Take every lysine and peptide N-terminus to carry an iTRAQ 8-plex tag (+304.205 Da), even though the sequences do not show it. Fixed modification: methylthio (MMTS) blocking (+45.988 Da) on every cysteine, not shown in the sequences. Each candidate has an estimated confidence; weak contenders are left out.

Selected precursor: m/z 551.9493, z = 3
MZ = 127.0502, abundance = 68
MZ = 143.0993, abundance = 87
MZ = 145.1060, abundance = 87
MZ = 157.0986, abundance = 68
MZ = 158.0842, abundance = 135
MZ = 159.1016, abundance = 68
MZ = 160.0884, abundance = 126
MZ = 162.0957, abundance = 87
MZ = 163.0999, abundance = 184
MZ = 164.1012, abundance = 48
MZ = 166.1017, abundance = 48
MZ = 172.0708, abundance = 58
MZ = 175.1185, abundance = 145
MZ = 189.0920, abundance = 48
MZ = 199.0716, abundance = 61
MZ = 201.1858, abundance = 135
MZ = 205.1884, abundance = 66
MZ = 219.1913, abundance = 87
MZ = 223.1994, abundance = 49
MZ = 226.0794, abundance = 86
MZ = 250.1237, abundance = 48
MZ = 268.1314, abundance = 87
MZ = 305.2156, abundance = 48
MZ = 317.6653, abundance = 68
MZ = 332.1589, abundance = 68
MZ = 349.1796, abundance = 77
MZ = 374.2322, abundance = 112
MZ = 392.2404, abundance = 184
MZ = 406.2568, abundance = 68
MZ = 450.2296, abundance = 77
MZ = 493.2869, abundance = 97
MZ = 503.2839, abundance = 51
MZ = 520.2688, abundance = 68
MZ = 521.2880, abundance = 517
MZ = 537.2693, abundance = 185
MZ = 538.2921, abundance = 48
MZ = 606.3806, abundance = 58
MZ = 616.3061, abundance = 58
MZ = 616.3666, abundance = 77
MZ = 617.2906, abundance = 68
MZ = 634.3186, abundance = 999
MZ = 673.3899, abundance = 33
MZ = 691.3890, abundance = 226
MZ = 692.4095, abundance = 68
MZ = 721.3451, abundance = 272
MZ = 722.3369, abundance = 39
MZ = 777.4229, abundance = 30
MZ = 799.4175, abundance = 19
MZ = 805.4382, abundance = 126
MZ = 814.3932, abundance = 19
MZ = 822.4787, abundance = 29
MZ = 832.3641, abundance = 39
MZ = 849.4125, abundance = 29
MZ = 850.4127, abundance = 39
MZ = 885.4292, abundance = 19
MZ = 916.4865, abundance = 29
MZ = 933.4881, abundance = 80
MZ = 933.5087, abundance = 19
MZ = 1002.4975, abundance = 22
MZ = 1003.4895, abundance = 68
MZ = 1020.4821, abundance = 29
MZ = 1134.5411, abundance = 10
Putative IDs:
  SELGNQSPSTSSR, 99%
Mods: only the fixed ones; Mass error: -0.7 ppm; Protein match: Torsin-1A-interacting protein 1 (TOR1AIP1, Q5JTV8); Taxon: Homo sapiens; Observed mass: 1652.826 Da; Order not fixed by the main ion series: none
Interpreted peaks:
mz,ion
172.0708,int GN
175.1185,y1
317.6653,y6^2+
332.1589,y3-NH3
349.1796,y3
392.2404,b1
450.2296,y4
493.2869,a2
503.2839,b2-H2O
521.2880,b2
537.2693,y5
606.3806,a3
616.3061,y6-H2O
616.3666,b3-H2O
617.2906,y6-NH3
634.3186,y6
673.3899,b4-H2O
691.3890,b4
721.3451,y7
805.4382,b5
832.3641,y8-NH3
849.4125,y8
933.4881,b6
1002.4975,b7-H2O
1003.4895,b7-NH3
1020.4821,y10

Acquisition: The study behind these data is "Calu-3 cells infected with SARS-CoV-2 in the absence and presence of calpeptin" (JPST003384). Biological source: Homo sapiens. Cell lysate proteins digested and fractionated (apparently cation exchange, CEX fractions); 85 min LC gradient on a TripleTOF 5600. Recorded for this sample: strain: Calu-3; material: cells. Enzymatic digestion was performed using trypsin. The measurements were made on TripleTOF 5600.